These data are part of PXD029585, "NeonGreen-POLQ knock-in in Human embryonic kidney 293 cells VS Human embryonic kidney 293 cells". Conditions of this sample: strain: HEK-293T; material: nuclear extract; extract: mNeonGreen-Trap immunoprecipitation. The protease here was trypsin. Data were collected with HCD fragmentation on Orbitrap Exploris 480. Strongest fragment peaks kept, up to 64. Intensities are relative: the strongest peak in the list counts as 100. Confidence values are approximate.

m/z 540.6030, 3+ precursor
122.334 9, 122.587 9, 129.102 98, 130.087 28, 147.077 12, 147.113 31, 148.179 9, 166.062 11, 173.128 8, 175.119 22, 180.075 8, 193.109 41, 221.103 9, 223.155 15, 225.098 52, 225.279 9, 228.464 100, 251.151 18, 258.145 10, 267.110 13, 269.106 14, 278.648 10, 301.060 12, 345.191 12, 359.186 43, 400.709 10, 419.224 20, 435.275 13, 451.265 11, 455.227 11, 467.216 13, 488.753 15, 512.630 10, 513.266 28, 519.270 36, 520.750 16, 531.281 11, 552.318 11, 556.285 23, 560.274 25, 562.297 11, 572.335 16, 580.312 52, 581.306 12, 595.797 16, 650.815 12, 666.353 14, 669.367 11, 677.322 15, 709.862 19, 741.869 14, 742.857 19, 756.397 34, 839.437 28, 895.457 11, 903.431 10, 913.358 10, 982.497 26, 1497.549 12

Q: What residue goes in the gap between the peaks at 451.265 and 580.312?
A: A gap of 129.047 fits glutamate (E), residue mass 129.043.

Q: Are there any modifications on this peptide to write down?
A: Yes. To be listed: oxidation on M7.

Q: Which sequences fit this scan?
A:
1) HSLLEHM[+15.9949]SLHSGQK	almost certain

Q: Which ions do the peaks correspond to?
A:
129.102: y1-H2O
130.087: y1-NH3
147.113: y1
225.098: b2
258.145: y2-NH3
278.648: y5^2
359.186: b6^2
419.224: y4
451.265: b4
467.216: b8-H2O^2
488.753: y9-CH4SO^2
519.270: p-CH4SO^3
520.750: y9^2
556.285: y5
562.297: b5-H2O
580.312: b5
669.367: y6
741.869: y13^2
756.397: y7
839.437: y8-CH4SO
903.431: y8

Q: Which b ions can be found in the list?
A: b2, b4, b5 and b6.

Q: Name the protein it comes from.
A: Zinc finger and BTB domain-containing protein 24 (ZBTB24, O43167), residues 363 to 376.

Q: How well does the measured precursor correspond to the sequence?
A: Theory gives m/z 540.6035; the error is then -0.9 ppm.

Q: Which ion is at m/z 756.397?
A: Peak m/z 756.397 -> y7: the last 7 residues (SLHSGQK), charge 1+.